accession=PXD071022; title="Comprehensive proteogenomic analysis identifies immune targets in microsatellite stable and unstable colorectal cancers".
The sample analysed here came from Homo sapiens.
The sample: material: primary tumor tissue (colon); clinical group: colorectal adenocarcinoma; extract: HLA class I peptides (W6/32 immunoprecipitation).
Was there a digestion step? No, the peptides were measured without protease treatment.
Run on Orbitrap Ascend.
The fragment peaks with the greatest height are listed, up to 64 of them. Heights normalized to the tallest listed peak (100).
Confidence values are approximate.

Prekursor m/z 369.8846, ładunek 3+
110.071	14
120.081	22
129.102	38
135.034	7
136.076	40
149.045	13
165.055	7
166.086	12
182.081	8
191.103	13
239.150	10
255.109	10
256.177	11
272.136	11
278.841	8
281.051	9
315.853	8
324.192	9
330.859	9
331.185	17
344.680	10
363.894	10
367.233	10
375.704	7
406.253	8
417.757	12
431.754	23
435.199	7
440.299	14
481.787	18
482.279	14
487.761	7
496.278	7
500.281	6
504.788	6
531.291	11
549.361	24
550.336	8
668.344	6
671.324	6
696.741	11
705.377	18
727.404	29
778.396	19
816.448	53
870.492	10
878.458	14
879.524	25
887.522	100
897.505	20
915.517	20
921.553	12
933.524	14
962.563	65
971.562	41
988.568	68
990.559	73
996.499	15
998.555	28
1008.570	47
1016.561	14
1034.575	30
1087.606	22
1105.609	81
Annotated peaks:
y4+ 531.29
y5+ +H 668.34
y8+ +RLA 1008.57
y8++ 504.79
b2+ +VR 256.18
b4+ +LA 440.30
b6++ +HR 367.23
b7++ +E 431.75
b8+ +Q 990.56
y8-NH3++ 496.28
b2-NH3+ 239.15
b2-NH3++ 120.08
a8+ 962.56
Imm-H 110.07
Suggested sequence: VRLAHREQV
Reliability: 0.99
Modifications: none; Precursor error: +1.0 ppm; Bonds covered: 7 of 8; Precursor neutral mass: 1106.632 Da; Residues the ladder does not order: L3-A4